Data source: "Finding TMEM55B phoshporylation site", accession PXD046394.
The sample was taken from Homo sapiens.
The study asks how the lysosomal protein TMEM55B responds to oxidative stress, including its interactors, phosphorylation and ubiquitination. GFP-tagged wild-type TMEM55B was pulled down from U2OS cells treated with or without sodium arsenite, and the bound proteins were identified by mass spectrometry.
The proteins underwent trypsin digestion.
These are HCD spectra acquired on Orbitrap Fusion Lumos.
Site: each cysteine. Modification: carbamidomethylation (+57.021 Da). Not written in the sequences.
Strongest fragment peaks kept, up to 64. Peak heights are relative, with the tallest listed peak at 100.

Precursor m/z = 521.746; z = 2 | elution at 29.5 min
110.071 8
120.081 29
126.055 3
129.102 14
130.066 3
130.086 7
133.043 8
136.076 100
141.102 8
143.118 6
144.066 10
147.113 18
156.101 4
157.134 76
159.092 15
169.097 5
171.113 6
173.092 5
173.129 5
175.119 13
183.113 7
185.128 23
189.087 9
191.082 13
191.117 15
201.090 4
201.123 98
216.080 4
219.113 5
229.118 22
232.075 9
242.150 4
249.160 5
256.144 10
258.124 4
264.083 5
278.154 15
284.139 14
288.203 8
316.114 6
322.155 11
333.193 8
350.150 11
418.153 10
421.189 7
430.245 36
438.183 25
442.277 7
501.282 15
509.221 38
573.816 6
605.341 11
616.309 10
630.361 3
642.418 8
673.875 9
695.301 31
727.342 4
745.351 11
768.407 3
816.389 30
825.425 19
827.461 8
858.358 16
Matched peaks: 129.102 y1-H2O; 130.086 y1-NH3; 133.043 imm C(cam); 136.076 imm Y; 147.113 y1; 157.134 a2; 159.092 imm W; 185.128 b2; 278.154 y2; 418.153 internal WAC; 421.189 internal YWA; 438.183 y3; 509.221 y4; 695.301 y5; 858.358 y6
Call: ALYWACMK
Est. probability: 0.99
Next best: none
Modified residues: only the fixed ones
Molecular formula: C48H71N11O11S2
Theoretical neutral mass: 1041.4776 Da
Backbone bonds with an ion: 6 of 7
Protein: Type 1 phosphatidylinositol 4,5-bisphosphate 4-phosphatase (PIP4P1, Q86T03)
Protein positions: 261-268
Species: Homo sapiens
Precursor neutral mass: 1041.477 Da
Order not fixed by the main ion series: A1-L2
Apparently also in the isolation window: AFGYYGPLR [z=2] - 175.119 y1; 219.113 b2; 288.203 y2; 442.277 y4; 605.341 y5; 768.407 y6; 825.425 y7